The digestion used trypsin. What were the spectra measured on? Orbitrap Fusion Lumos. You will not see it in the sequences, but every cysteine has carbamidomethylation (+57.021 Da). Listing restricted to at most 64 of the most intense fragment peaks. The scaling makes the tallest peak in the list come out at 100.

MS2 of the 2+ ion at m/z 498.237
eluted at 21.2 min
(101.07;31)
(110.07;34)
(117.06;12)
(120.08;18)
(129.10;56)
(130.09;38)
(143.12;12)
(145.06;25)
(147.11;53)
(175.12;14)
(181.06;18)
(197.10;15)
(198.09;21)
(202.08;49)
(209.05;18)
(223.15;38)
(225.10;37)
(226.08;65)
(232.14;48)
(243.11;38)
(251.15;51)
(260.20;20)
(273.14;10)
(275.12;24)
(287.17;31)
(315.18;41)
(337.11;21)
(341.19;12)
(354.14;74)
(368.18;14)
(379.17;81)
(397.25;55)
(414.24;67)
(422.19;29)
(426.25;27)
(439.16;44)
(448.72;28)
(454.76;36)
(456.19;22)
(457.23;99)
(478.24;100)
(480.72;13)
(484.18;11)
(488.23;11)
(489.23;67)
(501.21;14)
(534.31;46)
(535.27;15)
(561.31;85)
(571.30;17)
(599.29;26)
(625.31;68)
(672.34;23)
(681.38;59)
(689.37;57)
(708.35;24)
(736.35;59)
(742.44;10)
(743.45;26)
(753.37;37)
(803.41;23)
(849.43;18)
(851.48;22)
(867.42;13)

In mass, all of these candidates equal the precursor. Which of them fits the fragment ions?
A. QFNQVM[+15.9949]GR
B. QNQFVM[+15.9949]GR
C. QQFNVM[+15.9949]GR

Option B.

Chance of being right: 99%
Ion assignments: 478.24 (y4), 561.31 (y5-CH4SO), 379.17 (y3), 354.14 (b3-NH3), 625.31 (y5), 489.23 (precursor-H2O²⁺), 414.24 (y4-CH4SO), 226.08 (b2-NH3), 736.35 (y6-NH3), 689.37 (y6-CH4SO), 232.14 (y2), 315.18 (y3-CH4SO), 243.11 (b2), 225.10 (b2-H2O), 753.37 (y6), 101.07 (a1), 599.29 (b5-H2O), 803.41 (y7-CH4SO), 120.08 (immonium F), 175.12 (y1), 501.21 (b4-NH3), 867.42 (y7)
Probable co-eluting peptide: SGGLFHHIK/2 at m/z 498.27, with 145.06 (b2), 147.11 (y1), 202.08 (b3), 260.20 (y2), 397.25 (y3), 534.31 (y4), 681.38 (y5), 849.43 (b8), 851.48 (y7)